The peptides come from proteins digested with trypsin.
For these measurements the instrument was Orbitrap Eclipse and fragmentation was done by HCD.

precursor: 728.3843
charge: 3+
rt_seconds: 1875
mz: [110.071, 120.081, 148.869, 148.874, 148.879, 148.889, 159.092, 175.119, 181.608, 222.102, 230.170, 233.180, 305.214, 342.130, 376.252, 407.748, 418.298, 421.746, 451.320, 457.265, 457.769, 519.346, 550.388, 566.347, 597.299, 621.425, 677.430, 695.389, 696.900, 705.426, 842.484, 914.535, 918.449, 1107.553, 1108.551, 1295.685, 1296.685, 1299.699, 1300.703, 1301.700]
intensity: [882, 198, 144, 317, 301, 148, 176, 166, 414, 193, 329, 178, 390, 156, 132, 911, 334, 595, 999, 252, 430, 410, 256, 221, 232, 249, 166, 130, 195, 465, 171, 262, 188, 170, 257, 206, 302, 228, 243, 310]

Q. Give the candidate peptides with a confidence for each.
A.
1. (tmtpro)-LTWHAYPEDAEN(deam)K(tmtpro) (high, 99%)

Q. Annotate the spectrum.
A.
| m/z | ion |
|---|---|
| 110.071 | imm(H) |
| 159.092 | imm(W) |
| 305.214 | cleaved tag |
| 342.130 | internal PED |
| 418.298 | b1 |
| 421.746 | b4++ |
| 451.320 | y1 |
| 457.265 | b5++ |
| 519.346 | b2 |
| 566.347 | y2 |
| 677.430 | a3 |
| 695.389 | y3 |
| 705.426 | b3 |
| 842.484 | b4 |
| 1107.553 | y7 |

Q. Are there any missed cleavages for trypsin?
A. No site was missed.

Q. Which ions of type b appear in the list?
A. b1, b2, b3, b4 and b5.

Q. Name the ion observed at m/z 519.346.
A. What appears at m/z 519.346 is b2, namely the first 2 residues (LT), charge 1+.